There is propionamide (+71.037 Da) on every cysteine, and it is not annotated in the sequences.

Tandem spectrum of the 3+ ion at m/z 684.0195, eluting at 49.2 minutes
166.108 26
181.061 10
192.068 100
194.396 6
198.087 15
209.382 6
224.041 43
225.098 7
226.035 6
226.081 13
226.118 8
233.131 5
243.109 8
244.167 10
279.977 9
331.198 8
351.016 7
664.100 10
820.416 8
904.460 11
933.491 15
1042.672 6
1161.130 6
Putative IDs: {"QNPQNIGEHVLTCTLSPK": "fairly high"}
Modified residues: only the fixed ones | Theoretical neutral mass: 2049.0313 Da | Share of listed intensity explained: 23% | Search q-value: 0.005 | Precursor neutral mass: 2049.037 Da | Residues the ladder does not order: Q1-N2, P3-V10, T12-L15, P17-K18
Peak labels:
225.098,b2-H2O
226.081,b2-NH3
243.109,b2
244.167,y2
331.198,y3
820.416,y7
904.460,y16++
933.491,y8

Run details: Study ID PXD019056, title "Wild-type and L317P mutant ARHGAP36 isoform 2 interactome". The sample originates from Mus musculus. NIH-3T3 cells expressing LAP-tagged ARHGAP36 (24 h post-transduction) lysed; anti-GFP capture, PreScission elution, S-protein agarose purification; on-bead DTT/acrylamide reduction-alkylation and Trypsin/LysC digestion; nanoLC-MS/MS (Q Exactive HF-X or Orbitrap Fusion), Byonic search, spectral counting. Recorded for this sample: strain: NIH-3T3; material: fibroblast cells; treatment: retroviral transduction of ARHGAP36-LAP; time: 24 hours after transduction; medium: DMEM with 10% calf serum; extract: LAP tandem affinity purification (anti-GFP and S-protein beads), on-bead digest. Proteins were digested with trypsin.